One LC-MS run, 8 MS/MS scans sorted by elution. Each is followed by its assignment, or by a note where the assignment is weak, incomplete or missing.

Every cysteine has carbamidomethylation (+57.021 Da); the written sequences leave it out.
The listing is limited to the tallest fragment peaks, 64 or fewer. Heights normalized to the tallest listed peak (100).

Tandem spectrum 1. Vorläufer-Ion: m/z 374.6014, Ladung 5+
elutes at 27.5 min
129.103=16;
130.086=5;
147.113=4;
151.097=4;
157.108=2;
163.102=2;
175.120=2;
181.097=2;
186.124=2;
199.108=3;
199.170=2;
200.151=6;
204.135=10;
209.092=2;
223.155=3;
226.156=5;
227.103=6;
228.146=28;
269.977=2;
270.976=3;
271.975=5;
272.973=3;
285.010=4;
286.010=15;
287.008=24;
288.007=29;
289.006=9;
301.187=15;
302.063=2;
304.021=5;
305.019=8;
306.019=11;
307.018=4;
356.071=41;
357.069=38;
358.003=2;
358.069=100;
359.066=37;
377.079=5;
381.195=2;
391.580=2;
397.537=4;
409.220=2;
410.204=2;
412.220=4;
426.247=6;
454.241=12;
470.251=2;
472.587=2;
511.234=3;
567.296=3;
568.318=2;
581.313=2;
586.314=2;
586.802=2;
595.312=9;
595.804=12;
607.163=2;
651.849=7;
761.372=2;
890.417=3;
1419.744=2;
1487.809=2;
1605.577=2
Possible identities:
#1 RAPEPKPEFHIHEPGK, probability 0.99
Precursor mass error: +0.7 ppm
Explained intensity: 29%
Stretches of unproven order: R1-A2, P5-K6, P7-F9, H12-E13
Peak identities:
129.103=16 [y1-H2O];
130.086=5 [y1-NH3];
147.113=4 [y1];
151.097=4 [y3++];
157.108=2 [n/a];
163.102=2 [b3++];
175.120=2 [n/a];
181.097=2 [n/a];
186.124=2 [y2-H2O];
199.108=3 [n/a];
199.170=2 [n/a];
200.151=6 [a2];
204.135=10 [y2];
209.092=2 [n/a];
223.155=3 [n/a];
226.156=5 [n/a];
227.103=6 [n/a];
228.146=28 [b2];
269.977=2 [n/a];
270.976=3 [n/a];
271.975=5 [n/a];
272.973=3 [n/a];
285.010=4 [n/a];
286.010=15 [n/a];
287.008=24 [n/a];
288.007=29 [n/a];
289.006=9 [n/a];
301.187=15 [y3];
302.063=2 [n/a];
304.021=5 [n/a];
305.019=8 [n/a];
306.019=11 [n/a];
307.018=4 [n/a];
356.071=41 [n/a];
357.069=38 [n/a];
358.003=2 [n/a];
358.069=100 [n/a];
359.066=37 [n/a];
377.079=5 [n/a];
381.195=2 [n/a];
391.580=2 [n/a];
397.537=4 [y10+++];
409.220=2 [y7++];
410.204=2 [n/a];
412.220=4 [y4-H2O];
426.247=6 [a4];
454.241=12 [b4];
470.251=2 [n/a];
472.587=2 [y12+++];
511.234=3 [internal PEFH];
567.296=3 [y5];
568.318=2 [n/a];
581.313=2 [n/a];
586.314=2 [n/a];
586.802=2 [b10-NH3++];
595.312=9 [b10++];
595.804=12 [y10++];
607.163=2 [n/a];
651.849=7 [b11++];
761.372=2 [internal PEFHIH];
890.417=3 [n/a];
1419.744=2 [n/a];
1487.809=2 [n/a];
1605.577=2 [n/a]

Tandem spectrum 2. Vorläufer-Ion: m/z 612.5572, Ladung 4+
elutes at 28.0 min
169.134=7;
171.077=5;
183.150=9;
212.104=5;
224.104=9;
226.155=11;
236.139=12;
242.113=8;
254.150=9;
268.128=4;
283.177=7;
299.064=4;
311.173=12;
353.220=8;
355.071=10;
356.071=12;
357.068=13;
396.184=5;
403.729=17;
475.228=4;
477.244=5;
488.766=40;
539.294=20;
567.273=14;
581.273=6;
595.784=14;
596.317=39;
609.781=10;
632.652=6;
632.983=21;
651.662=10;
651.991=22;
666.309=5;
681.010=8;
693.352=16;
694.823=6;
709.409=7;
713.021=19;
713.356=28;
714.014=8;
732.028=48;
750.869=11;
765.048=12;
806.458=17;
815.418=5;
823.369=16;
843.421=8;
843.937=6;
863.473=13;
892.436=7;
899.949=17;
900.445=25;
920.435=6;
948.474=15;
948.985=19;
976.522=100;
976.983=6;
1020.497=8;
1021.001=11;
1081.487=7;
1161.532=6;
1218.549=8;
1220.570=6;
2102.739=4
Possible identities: no reliable match

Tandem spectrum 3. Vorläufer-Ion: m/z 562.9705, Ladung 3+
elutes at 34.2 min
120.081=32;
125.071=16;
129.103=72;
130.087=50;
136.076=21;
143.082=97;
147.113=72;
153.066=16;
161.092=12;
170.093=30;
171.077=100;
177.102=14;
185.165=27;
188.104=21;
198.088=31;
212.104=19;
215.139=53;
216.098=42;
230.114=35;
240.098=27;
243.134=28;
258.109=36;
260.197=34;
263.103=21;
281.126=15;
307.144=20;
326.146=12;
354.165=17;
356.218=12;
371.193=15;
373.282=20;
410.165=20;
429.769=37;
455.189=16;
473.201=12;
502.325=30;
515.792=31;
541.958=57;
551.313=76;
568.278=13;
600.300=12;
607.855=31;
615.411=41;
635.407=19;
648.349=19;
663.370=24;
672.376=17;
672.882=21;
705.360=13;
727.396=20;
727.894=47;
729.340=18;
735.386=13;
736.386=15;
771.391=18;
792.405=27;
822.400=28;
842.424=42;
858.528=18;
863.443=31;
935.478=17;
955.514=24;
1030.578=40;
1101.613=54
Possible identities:
#1 REGWQGLDRSELLK, probability 0.80
Peak identities:
120.081=32 [n/a];
125.071=16 [n/a];
129.103=72 [y1-H2O];
130.087=50 [y1-NH3];
136.076=21 [n/a];
143.082=97 [n/a];
147.113=72 [y1];
153.066=16 [n/a];
161.092=12 [n/a];
170.093=30 [n/a];
171.077=100 [n/a];
177.102=14 [n/a];
185.165=27 [n/a];
188.104=21 [n/a];
198.088=31 [n/a];
212.104=19 [n/a];
215.139=53 [n/a];
216.098=42 [n/a];
230.114=35 [n/a];
240.098=27 [n/a];
243.134=28 [n/a];
258.109=36 [n/a];
260.197=34 [y2];
263.103=21 [n/a];
281.126=15 [n/a];
307.144=20 [n/a];
326.146=12 [b3-NH3];
354.165=17 [n/a];
356.218=12 [n/a];
371.193=15 [n/a];
373.282=20 [y3];
410.165=20 [n/a];
429.769=37 [n/a];
455.189=16 [n/a];
473.201=12 [n/a];
502.325=30 [y4];
515.792=31 [y9++];
541.958=57 [n/a];
551.313=76 [n/a];
568.278=13 [n/a];
600.300=12 [n/a];
607.855=31 [n/a];
615.411=41 [n/a];
635.407=19 [n/a];
648.349=19 [n/a];
663.370=24 [n/a];
672.376=17 [n/a];
672.882=21 [n/a];
705.360=13 [n/a];
727.396=20 [n/a];
727.894=47 [n/a];
729.340=18 [n/a];
735.386=13 [n/a];
736.386=15 [n/a];
771.391=18 [n/a];
792.405=27 [n/a];
822.400=28 [n/a];
842.424=42 [n/a];
858.528=18 [n/a];
863.443=31 [n/a];
935.478=17 [n/a];
955.514=24 [n/a];
1030.578=40 [y9];
1101.613=54 [n/a]

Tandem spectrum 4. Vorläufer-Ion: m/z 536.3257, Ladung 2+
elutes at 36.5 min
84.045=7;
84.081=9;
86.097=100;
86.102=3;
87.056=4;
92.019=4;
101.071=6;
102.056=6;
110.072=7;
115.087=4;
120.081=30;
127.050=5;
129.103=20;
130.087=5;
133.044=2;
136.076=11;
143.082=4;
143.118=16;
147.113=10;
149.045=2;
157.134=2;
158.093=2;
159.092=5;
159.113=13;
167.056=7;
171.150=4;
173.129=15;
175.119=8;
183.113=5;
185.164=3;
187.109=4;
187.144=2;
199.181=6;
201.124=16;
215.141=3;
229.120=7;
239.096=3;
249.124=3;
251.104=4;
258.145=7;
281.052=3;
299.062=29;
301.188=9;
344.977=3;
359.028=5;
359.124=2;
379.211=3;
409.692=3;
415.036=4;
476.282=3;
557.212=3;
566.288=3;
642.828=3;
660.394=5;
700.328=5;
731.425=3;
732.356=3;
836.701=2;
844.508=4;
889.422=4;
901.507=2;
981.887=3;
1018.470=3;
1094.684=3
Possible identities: no peptide assigned

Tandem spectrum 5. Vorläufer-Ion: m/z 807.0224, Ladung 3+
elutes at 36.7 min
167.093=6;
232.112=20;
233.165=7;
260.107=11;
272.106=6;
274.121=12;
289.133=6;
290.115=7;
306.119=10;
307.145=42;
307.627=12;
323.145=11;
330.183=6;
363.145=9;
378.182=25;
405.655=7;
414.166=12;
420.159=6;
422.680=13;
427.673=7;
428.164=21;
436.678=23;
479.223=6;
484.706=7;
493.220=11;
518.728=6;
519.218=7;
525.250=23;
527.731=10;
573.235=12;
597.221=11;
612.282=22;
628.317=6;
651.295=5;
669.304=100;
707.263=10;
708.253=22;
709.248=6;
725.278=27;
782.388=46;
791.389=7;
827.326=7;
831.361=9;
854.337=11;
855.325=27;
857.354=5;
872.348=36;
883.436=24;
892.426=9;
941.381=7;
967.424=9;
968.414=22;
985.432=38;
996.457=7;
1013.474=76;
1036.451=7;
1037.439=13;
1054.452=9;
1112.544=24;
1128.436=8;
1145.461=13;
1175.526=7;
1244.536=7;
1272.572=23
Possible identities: no peptide assigned

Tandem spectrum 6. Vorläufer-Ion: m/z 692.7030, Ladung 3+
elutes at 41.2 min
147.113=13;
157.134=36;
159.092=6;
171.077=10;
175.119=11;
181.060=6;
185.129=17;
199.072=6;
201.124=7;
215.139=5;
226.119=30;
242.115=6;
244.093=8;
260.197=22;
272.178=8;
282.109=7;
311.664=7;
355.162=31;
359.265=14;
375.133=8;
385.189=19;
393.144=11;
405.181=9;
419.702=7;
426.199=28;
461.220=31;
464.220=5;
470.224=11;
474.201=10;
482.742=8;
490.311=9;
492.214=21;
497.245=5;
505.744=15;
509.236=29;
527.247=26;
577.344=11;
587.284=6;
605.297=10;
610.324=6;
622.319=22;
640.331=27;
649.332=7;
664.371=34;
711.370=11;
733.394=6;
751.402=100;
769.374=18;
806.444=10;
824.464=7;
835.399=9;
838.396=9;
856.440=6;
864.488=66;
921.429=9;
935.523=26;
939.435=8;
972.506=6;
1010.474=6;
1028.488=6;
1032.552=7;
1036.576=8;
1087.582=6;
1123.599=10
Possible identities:
#1 ALPQEATIESTAISSSMVIK, probability 0.99
Precursor mass error: +2.5 ppm
Explained intensity: 60%
Stretches of unproven order: A1-L2, P3-A6
Peak identities:
147.113=13 [y1];
157.134=36 [a2];
159.092=6 [n/a];
171.077=10 [n/a];
175.119=11 [n/a];
181.060=6 [n/a];
185.129=17 [b2];
199.072=6 [n/a];
201.124=7 [internal IS];
215.139=5 [internal TI];
226.119=30 [internal PQ];
242.115=6 [n/a];
244.093=8 [n/a];
260.197=22 [y2];
272.178=8 [n/a];
282.109=7 [n/a];
311.664=7 [n/a];
355.162=31 [internal PQE];
359.265=14 [y3];
375.133=8 [n/a];
385.189=19 [n/a];
393.144=11 [internal SSSM];
405.181=9 [internal SSMV];
419.702=7 [n/a];
426.199=28 [internal PQEA];
461.220=31 [n/a];
464.220=5 [n/a];
470.224=11 [n/a];
474.201=10 [n/a];
482.742=8 [n/a];
490.311=9 [y4];
492.214=21 [n/a];
497.245=5 [n/a];
505.744=15 [n/a];
509.236=29 [n/a];
527.247=26 [internal PQEAT];
577.344=11 [y5];
587.284=6 [n/a];
605.297=10 [n/a];
610.324=6 [b6];
622.319=22 [n/a];
640.331=27 [internal PQEATI];
649.332=7 [n/a];
664.371=34 [y6];
711.370=11 [b7];
733.394=6 [y7-H2O];
751.402=100 [y7];
769.374=18 [n/a];
806.444=10 [b8-H2O];
824.464=7 [b8];
835.399=9 [n/a];
838.396=9 [n/a];
856.440=6 [n/a];
864.488=66 [y8];
921.429=9 [n/a];
935.523=26 [y9];
939.435=8 [n/a];
972.506=6 [n/a];
1010.474=6 [n/a];
1028.488=6 [n/a];
1032.552=7 [n/a];
1036.576=8 [y10];
1087.582=6 [n/a];
1123.599=10 [y11]

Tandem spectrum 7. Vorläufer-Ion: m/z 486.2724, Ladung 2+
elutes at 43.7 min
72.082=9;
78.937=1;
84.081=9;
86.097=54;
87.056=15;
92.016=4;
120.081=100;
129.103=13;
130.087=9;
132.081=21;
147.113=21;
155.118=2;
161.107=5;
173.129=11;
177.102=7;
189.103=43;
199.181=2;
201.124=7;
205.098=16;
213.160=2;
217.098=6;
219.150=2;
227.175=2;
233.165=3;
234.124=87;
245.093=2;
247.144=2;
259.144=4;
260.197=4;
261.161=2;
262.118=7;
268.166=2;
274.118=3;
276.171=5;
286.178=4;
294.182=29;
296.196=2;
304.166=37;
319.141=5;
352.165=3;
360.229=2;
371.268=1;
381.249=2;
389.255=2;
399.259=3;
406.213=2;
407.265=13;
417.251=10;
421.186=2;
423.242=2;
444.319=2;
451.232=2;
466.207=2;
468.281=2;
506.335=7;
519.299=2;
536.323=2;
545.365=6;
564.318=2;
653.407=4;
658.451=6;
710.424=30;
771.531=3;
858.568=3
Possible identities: unidentified
Some peaks fit a peptide that may have been co-isolated: LSLLTAILK/2 at m/z 486.33, with y1 147.113, b2 201.124, y2 260.197, y4 444.319, y5 545.365, y6 658.451, y7 771.531, y8 858.568

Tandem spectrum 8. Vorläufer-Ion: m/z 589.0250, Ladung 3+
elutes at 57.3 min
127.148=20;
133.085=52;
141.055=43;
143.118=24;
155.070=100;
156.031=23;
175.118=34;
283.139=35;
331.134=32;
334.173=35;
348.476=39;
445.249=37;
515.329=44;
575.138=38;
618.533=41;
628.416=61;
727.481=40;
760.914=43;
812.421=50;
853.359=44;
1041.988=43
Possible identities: not identified

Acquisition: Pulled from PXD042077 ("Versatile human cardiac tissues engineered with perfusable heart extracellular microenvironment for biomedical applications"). The biological source of the sample is Sus scrofa domesticus. Conditions of this sample: material: decellularized heart extracellular matrix hydrogel. The peptides come from proteins digested with trypsin. Measured on Q Exactive HF (HCD).